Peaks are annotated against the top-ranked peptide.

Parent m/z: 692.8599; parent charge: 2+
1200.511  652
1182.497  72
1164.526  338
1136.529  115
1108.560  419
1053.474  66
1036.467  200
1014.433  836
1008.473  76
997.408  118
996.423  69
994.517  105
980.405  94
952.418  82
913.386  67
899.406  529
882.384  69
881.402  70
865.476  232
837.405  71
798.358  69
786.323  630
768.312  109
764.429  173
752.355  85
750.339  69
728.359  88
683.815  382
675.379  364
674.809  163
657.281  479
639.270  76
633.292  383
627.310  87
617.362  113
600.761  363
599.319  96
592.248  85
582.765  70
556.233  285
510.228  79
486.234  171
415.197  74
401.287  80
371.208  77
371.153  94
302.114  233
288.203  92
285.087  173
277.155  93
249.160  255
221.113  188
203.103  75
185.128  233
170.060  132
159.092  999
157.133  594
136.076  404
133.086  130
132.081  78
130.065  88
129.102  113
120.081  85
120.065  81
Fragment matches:
120.081 → immonium F
136.076 → immonium Y
249.160 → a2+
277.155 → b2+
288.203 → y2+
401.287 → y3+
617.362 → y5+
627.310 → b10++
750.339 → b6-H2O+
764.429 → y6+
865.476 → y7+
994.517 → y8+
1108.560 → y9+
ID: YLNETFSELRL
Match confidence: firm
Mods: none
Calculated mass: 1383.7034 Da
Protein: Multifunctional protein CAD (CAD, P27708)
Protein's organism: Homo sapiens

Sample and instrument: Source species: Homo sapiens. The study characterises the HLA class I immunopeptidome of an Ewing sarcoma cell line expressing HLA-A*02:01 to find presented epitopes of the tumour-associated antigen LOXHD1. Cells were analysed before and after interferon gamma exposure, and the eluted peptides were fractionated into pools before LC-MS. Conditions of this sample: run type: fraction series; strain: SK-N-MC expressing HLA-A*02:01; material: cells; health: Ewing sarcoma; treatment: interferon gamma; dose: 100 IU/mL; time: 24 h; extract: HLA class I peptides (bb7.2 immunoprecipitation); fraction: 1. Keep in mind that nobody digested this sample with a protease before measuring it. Peptides were fragmented with HCD and the spectra were recorded on Orbitrap Fusion.